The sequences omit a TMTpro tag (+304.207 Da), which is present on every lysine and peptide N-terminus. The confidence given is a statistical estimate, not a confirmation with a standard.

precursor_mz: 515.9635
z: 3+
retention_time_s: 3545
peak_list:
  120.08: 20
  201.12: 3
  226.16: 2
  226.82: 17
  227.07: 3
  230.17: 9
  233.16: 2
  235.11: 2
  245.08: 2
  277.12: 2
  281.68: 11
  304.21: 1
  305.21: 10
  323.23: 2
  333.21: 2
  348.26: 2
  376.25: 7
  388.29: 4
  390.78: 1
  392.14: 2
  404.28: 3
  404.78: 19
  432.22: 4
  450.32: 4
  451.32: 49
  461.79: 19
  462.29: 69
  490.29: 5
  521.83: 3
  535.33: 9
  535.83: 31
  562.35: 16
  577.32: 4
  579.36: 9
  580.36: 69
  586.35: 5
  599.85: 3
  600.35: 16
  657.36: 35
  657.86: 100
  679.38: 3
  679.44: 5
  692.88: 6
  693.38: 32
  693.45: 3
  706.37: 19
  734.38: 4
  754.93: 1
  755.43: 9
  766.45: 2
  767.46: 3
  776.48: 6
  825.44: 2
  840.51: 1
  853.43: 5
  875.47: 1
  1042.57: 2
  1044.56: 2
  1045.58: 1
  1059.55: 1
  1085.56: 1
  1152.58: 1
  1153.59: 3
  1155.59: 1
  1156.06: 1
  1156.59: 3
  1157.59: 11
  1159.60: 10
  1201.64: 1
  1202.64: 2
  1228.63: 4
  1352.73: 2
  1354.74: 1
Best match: ANSEFLEK
Certainty: 99%
PTMs: only the fixed ones
Molecular formula: C57[13C]14H114N12[15N]4O21
Calculated mass: 1544.8696 Da
Precursor mass error: -0.6 ppm
Cleavages seen: 7 of 7
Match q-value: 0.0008
Protein match: Putative disulphide-isomerase (Bd1341, Q6MNB8)
Observed mass: 1544.869 Da
Explained peaks:
- 120.08: immonium F
- 226.16: y1^2+
- 281.68: y2-18^2+
- 305.21: intact tag
- 348.26: a1
- 376.25: b1
- 451.32: y1
- 490.29: b2
- 562.35: y2-18
- 577.32: b3
- 580.36: y2
- 693.45: y3
- 706.37: b4
- 825.44: a5
- 840.51: y4
- 853.43: b5

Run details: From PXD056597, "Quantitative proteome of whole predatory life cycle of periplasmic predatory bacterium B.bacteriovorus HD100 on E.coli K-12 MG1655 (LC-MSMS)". The sample derives from Bdellovibrio bacteriovorus HD100. Recorded for this sample: strain: HD100 and K-12 MG1655; material: cell pellet; genotype: wild type; medium: Ca/HEPES buffer. Protein digestion was performed with trypsin. Data were collected on Orbitrap Fusion Lumos.